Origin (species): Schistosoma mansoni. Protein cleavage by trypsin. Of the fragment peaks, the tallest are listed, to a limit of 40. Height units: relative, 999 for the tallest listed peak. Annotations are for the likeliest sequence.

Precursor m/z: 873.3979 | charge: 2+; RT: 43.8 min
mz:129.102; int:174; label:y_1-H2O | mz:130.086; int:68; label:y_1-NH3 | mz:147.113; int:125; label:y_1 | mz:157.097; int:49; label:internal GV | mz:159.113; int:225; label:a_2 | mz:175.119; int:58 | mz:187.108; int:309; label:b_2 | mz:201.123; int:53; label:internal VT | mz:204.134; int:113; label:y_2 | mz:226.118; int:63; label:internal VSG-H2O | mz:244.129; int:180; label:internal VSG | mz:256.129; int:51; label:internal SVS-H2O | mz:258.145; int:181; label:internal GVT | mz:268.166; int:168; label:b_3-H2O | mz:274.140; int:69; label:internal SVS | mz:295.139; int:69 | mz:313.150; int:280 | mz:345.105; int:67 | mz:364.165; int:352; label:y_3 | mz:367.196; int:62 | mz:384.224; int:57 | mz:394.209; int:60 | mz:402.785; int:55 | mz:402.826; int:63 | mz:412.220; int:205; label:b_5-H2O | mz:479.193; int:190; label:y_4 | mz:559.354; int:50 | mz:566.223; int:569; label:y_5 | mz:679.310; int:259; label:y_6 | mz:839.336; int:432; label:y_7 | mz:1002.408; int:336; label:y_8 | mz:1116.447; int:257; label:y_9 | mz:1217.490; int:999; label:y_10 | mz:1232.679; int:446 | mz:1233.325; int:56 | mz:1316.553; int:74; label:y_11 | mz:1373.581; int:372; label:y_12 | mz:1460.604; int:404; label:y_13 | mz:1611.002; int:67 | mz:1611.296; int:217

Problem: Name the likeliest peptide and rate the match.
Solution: VSVSGVTNYC(+57.02)LSDC(+57.02)GK
Confidence: 0.99
Lower-ranked matches: n/a

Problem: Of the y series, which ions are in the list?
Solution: y1, y2, y3, y4, y5, y6, y7, y8, y9, y10, y11, y12 and y13.

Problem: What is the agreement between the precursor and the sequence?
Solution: The computed m/z is 873.3953; the error is therefore +3.0 ppm.

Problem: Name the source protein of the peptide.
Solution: Dipeptidyl-peptidase 9 (S09 family) (A0A5K4ELC1), residues 117 to 132 (shared; other genes: 2).